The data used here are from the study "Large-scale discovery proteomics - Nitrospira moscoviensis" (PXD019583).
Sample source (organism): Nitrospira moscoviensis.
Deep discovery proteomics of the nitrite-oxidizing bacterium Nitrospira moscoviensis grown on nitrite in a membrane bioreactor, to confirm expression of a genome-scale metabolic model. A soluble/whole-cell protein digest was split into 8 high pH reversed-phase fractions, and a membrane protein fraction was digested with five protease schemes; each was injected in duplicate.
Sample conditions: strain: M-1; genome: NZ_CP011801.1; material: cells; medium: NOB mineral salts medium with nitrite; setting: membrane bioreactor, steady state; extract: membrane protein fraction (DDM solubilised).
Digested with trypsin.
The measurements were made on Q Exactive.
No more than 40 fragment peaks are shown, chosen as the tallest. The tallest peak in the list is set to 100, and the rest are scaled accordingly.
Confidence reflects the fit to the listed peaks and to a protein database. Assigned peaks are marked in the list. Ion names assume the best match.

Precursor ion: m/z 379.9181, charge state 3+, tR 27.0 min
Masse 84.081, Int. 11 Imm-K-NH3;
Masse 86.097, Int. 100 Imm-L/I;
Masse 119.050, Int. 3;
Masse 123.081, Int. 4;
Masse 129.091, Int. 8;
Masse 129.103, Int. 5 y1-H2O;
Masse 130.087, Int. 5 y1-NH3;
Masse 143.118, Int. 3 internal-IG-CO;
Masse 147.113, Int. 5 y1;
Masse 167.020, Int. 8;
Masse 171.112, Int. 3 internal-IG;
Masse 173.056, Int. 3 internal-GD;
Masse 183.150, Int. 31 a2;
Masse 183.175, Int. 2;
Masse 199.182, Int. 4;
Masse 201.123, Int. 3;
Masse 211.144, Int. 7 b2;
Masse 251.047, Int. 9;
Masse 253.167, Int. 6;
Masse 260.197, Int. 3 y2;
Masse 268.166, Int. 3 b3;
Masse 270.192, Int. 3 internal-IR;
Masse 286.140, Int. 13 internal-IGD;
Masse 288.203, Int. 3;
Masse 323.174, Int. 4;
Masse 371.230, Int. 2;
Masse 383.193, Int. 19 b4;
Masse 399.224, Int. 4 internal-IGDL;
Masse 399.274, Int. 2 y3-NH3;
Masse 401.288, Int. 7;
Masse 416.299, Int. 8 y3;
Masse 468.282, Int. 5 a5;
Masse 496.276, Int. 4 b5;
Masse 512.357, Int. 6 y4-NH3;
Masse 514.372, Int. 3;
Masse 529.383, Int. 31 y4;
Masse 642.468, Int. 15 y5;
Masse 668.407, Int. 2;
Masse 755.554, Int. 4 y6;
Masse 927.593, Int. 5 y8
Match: PIGDLLIRLK
How sure: confident
PTMs: none
Calculated monoisotopic mass: 1136.7281 Da
Mass error: +3.8 ppm
Cleavages seen: 8 of 9
Protein: Small ribosomal subunit protein uS8 (rpsH, A0A0K2G9M0)
Species: Nitrospira moscoviensis
Measured neutral mass: 1136.732 Da
Specificity: one end was not made by the enzyme